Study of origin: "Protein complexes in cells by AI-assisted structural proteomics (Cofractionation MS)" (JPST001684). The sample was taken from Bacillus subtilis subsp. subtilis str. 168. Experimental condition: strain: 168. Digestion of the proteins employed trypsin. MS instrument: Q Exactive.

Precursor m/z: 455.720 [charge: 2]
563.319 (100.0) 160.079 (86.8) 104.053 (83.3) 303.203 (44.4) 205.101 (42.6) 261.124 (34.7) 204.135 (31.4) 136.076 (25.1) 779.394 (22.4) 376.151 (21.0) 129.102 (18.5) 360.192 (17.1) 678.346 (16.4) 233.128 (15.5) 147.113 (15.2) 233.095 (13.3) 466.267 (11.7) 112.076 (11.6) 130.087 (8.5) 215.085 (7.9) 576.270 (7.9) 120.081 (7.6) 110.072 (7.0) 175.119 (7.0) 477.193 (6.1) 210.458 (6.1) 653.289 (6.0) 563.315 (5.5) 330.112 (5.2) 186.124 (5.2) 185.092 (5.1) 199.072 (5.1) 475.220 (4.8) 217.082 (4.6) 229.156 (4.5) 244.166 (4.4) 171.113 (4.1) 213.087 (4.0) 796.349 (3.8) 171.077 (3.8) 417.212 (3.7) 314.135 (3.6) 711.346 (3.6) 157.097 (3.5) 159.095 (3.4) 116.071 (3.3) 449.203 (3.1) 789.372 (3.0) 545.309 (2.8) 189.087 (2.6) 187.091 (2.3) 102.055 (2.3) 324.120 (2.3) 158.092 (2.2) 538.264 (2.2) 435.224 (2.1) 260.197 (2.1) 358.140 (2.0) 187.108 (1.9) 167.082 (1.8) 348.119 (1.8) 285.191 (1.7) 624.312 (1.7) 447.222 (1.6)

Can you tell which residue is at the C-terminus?
K, lysine.

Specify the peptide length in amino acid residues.
Residues: 8.

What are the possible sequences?
MTDPYVGK - high, 99%

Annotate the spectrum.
{"y5+": 563.319, "immonium M": 104.053, "y3+": 303.203, "a2+": 205.101, "int(PY)": 261.124, "y2+": 204.135, "immonium Y": 136.076, "y7+": 779.394, "int(DPY)": 376.151, "y1-H2O+": 129.102, "int(PYV)": 360.192, "y6+": 678.346, "int(PY-CO)": 233.128, "y1+": 147.113, "b2+": 233.095, "y4+": 466.267, "y1-NH3+": 130.087, "b2-H2O+": 215.085, "b3-H2O+": 330.112, "y2-H2O+": 186.124, "int(DP-CO)": 185.092, "int(TD-H2O)": 199.072, "int(DPYV)": 475.220, "int(TD)": 217.082, "int(DP)": 213.087, "int(PYVG)": 417.212, "int(TDP)": 314.135, "int(VG)": 157.097, "int(TD-CO)": 189.087, "y2-NH3+": 187.108, "b3+": 348.119, "y3-H2O+": 285.191}